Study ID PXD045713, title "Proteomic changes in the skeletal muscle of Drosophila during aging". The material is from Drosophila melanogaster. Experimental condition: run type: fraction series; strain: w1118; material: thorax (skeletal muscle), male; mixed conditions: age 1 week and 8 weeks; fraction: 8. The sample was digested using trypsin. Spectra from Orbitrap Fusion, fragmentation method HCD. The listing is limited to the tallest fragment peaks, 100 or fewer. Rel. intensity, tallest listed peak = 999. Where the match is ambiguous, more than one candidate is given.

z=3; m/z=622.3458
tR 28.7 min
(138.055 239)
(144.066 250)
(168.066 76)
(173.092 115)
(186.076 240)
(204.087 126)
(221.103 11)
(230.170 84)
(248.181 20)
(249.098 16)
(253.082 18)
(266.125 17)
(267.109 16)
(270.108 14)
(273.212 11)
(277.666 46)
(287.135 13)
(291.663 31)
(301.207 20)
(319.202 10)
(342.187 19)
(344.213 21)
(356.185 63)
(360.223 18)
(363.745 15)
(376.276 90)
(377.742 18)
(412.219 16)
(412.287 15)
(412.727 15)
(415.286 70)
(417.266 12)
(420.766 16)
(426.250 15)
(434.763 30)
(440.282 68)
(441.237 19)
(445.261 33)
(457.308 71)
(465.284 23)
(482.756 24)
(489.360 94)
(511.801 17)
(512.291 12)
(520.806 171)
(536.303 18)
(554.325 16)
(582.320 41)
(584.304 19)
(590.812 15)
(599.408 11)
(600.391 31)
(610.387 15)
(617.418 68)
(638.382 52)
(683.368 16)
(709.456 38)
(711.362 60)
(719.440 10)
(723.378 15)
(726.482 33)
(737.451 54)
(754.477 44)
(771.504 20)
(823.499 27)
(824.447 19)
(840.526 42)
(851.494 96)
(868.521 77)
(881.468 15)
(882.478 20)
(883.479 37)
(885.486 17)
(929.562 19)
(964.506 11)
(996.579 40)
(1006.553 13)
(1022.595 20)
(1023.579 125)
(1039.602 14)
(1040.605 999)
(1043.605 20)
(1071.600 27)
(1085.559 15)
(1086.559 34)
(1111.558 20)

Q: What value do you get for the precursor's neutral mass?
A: Using (m/z − 1.00728) × 3, the mass is 1864.016 Da.

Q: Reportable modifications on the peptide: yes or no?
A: Yep: a TMT 6/10/11-plex tag on the N-terminus and a TMT 6/10/11-plex tag on K12.

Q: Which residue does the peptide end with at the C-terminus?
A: Residue: lysine (K).

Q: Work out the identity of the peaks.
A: 376.276 [y1]; 489.360 [y2]; 617.418 [y3]; 754.477 [y4]; 377.742 [y4++]; 344.213 [b1]; 445.261 [b2]; 582.320 [b3]; 291.663 [b3++]; 711.362 [b4]; 356.185 [b4++]; 824.447 [b5]; 412.727 [b5++]; 881.468 [b6]; 441.237 [b6++]; 1111.558 [b8]; 599.408 [y3-H2O]; 600.391 [y3-NH3]; 737.451 [y4-NH3]; 1023.579 [y7-H2O]; 512.291 [y7-H2O++]; 964.506 [b7-H2O]; 482.756 [b7-H2O++]; 417.266 [a2]; 554.325 [a3]; 683.368 [a4]; 230.170 [cleaved tag]

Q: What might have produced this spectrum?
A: [TMT6plex]-NTHELGTEHQIK[TMT6plex]
Match probability: 99%

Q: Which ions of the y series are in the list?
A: y1, y2, y3 and y4.

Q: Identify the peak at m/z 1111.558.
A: Ion b8 is the peak at m/z 1111.558: the first 8 residues (NTHELGTE), charge 1+.

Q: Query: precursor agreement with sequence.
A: The theoretical value, m/z 622.3476, yields a relative error of -2.8 ppm.

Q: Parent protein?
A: DE-cadherin (shg, Q24298), residues 388 to 399; number of other genes with the same peptide: 1.